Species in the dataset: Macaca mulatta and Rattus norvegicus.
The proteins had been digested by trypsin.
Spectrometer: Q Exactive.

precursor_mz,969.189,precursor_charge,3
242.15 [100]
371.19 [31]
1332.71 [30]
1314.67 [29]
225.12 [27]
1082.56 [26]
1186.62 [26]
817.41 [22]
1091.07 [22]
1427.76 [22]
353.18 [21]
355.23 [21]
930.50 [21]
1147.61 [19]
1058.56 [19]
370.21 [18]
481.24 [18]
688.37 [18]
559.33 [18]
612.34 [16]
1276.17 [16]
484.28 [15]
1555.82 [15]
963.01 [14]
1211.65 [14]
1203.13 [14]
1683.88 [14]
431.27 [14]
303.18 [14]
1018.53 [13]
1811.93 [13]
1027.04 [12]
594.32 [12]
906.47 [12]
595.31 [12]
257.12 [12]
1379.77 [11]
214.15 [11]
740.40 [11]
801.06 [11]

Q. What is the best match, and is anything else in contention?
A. LQLEQIQQLQQQLQQQLEEQKQR [99%]

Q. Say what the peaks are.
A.
y2: 303.18
y3: 431.27
y4: 559.33
y5: 688.37
y6: 817.41
y7: 930.50
y8: 1058.56
y9: 1186.62
y10: 1314.67
y11: 1427.76
y12: 1555.82
y13: 1683.88
y14: 1811.93
y14++: 906.47
y15++: 963.01
y16++: 1027.04
y17++: 1091.07
y18++: 1147.61
y19++: 1211.65
y20++: 1276.17
y21++: 1332.71
b2: 242.15
b3: 355.23
b4: 484.28
b5: 612.34
y16-NH3++: 1018.53
y17-NH3++: 1082.56
y19-NH3++: 1203.13
b2-NH3: 225.12
b5-H2O: 594.32
b5-NH3: 595.31
a2: 214.15
int(QQ): 257.12
int(QLE-H2O): 353.18
int(QIQ): 370.21
int(QLE): 371.19